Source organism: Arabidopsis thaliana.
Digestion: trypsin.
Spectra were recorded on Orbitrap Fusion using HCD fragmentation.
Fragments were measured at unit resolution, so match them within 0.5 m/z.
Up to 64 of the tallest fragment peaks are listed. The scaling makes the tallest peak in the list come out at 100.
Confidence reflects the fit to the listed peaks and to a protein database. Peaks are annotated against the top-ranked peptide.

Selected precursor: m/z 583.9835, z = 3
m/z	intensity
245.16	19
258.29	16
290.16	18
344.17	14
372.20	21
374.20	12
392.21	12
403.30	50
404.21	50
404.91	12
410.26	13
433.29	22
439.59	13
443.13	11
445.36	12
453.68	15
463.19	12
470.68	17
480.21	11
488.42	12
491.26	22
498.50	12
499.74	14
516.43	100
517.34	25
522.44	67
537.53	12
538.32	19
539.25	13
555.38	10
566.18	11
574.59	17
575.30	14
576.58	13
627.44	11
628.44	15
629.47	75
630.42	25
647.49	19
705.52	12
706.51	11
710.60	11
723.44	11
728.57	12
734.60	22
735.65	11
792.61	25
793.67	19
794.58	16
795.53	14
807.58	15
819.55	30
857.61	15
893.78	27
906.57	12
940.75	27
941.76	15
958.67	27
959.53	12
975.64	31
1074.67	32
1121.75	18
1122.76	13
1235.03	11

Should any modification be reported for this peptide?
Negative.

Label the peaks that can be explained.
290.16 [y2]; 403.30 [y3]; 480.21 [b8^2]; 498.50 [b4]; 516.43 [y4]; 517.34 [y4 isotope]; 627.44 [b5]; 629.47 [y5]; 630.42 [y5 isotope]; 728.57 [b6]; 792.61 [y6]; 857.61 [b7]; 893.78 [y7]; 958.67 [b8]; 959.53 [b8 isotope]; 1121.75 [b9]; 1122.76 [b9 isotope]

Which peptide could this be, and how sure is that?
KIQQETETYILLDR (prob. 0.99)

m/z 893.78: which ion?
m/z 893.78 is labelled y7, which refers to the last 7 residues (TYILLDR), charge 1+.

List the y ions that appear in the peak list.
y2, y3, y4, y5, y6 and y7.

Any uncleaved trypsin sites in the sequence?
1, namely after K1.